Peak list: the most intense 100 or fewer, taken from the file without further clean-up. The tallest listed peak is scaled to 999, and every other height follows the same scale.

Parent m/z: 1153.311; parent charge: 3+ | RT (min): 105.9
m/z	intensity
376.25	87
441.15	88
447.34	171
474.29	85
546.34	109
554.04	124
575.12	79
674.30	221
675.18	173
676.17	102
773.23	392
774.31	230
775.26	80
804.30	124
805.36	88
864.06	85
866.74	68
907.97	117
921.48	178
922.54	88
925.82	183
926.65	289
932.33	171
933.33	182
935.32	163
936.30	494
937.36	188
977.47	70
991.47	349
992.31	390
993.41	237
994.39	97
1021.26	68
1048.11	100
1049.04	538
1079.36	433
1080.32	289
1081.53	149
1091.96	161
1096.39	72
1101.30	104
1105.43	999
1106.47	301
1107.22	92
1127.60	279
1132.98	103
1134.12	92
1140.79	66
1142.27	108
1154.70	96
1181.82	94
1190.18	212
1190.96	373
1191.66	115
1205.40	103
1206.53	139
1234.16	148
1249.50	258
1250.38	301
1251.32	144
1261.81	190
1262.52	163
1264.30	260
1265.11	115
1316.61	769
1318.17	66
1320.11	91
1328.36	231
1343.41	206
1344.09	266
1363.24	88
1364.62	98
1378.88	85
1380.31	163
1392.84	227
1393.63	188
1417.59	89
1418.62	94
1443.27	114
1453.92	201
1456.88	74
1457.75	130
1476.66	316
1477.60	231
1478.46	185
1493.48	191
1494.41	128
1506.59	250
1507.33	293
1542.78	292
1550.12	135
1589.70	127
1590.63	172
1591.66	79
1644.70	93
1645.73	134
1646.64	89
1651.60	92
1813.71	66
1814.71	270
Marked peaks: y3 = 546.34; b3 = 575.12; b4 = 674.30; b5 = 773.23; b5 isotope = 774.31; y5 = 804.30; y13^2+ = 864.06; b14^2+ = 866.74; b15-H2O^2+ = 925.82; y6 = 932.33; b15^2+ = 935.32; b6 = 936.30; b6 isotope = 937.36; b16^2+ = 991.47; y16^2+ = 1021.26; b17^2+ = 1049.04; y7 = 1079.36; y7 isotope = 1080.32; b18^2+ = 1105.43; b20^2+ = 1190.18; b9 = 1205.40; y9 = 1249.50; y21^2+ = 1261.81; y23^2+ = 1392.84; b11 = 1417.59; b11 isotope = 1418.62; b24^2+ = 1456.88; y11 = 1476.66; y11 isotope = 1477.60; b25^2+ = 1506.59; y12 = 1589.70; b13 = 1644.70; y14 = 1813.71
Peptide: (+229.16)-MITVVYGPDLVNISHLNLVAFQEEVAK(+229.16)
Estimated confidence: very high, 99%
Other possibilities: none
Modifications: a TMT 6/10/11-plex tag on the N-terminus and a TMT 6/10/11-plex tag on K27
Formula: C153[13C]8H259N35[15N]2O44S
From protein: 1-phosphatidylinositol 4,5-bisphosphate phosphodiesterase beta-1 (Plcb1, Q9Z1B3)
Taxon: Mus musculus
Precursor neutral mass: 3456.911 Da
Residues the ladder does not order: M1-T3, G7-D9, L10-V11, N12-I13, V19-A20, A26-K27

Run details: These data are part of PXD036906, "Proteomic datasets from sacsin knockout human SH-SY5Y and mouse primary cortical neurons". The sample was taken from Mus musculus. The sample was digested using trypsin. The technique used to fragment the peptides was CID. Fragment tolerance: 0.5 m/z.